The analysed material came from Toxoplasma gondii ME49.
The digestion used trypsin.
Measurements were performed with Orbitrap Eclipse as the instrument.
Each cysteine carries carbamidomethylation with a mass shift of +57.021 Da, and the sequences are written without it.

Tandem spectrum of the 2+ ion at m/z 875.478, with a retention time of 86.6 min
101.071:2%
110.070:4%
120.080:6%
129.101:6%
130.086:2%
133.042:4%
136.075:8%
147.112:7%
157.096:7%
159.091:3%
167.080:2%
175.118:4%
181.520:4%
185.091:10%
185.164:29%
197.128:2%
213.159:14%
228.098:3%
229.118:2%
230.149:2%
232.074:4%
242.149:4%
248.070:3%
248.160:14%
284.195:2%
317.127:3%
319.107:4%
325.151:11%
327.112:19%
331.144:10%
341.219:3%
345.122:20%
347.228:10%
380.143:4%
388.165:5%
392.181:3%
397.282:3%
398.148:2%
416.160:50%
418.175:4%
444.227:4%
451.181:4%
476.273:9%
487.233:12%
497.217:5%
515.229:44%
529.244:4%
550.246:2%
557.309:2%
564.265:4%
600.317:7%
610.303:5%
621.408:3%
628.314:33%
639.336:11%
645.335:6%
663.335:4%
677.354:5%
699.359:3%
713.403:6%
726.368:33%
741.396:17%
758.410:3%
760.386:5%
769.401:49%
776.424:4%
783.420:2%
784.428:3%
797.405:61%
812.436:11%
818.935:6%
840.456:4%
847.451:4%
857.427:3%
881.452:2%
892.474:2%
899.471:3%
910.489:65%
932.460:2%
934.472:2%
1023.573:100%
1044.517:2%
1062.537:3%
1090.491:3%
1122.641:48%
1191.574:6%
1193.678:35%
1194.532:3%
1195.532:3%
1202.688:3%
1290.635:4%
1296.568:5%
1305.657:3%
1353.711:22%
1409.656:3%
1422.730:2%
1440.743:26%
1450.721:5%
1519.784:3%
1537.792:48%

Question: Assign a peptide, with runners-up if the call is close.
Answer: IVPSCAVLLASYEVTK
Confidence in the match: 99%

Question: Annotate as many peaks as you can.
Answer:
- y1-18, 129.101
- y1-17, 130.086
- immonium C(cam), 133.042
- immonium Y, 136.075
- y1, 147.112
- internal-PS-28, 157.096
- internal-PS-18, 167.080
- internal-PS, 185.091
- a2, 185.164
- internal-VP, 197.128
- b2, 213.159
- internal-EV, 229.118
- y2-18, 230.149
- internal-CA, 232.074
- internal-SC, 248.070
- y2, 248.160
- internal-AVL, 284.195
- internal-SCA, 319.107
- internal-PSC-18, 327.112
- internal-CAV, 331.144
- internal-PSC, 345.122
- y3, 347.228
- internal-SYE, 380.143
- internal-YEV, 392.181
- internal-AVLL, 397.282
- internal-PSCA, 416.160
- internal-SCAV, 418.175
- internal-CAVL, 444.227
- internal-ASYE, 451.181
- y4, 476.273
- internal-PSCAV, 515.229
- a6, 600.317
- b6-18, 610.303
- b6, 628.314
- y5, 639.336
- y12(2+), 677.354
- y6, 726.368
- y14(2+), 769.401
- y7, 797.405
- y15(2+), 818.935
- y8-18, 892.474
- y8, 910.489
- y9, 1023.573
- y10, 1122.641
- y11, 1193.678
- y12, 1353.711
- y13-18, 1422.730
- y13, 1440.743
- y14-18, 1519.784
- y14, 1537.792

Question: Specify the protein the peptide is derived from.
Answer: Carrier superfamily protein (TGME49_248320, A0A125YYN4), residues 332 to 347.

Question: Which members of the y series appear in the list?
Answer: y1, y2, y3, y4, y5, y6, y7, y8, y9, y10, y11, y12, y13, y14 and y15.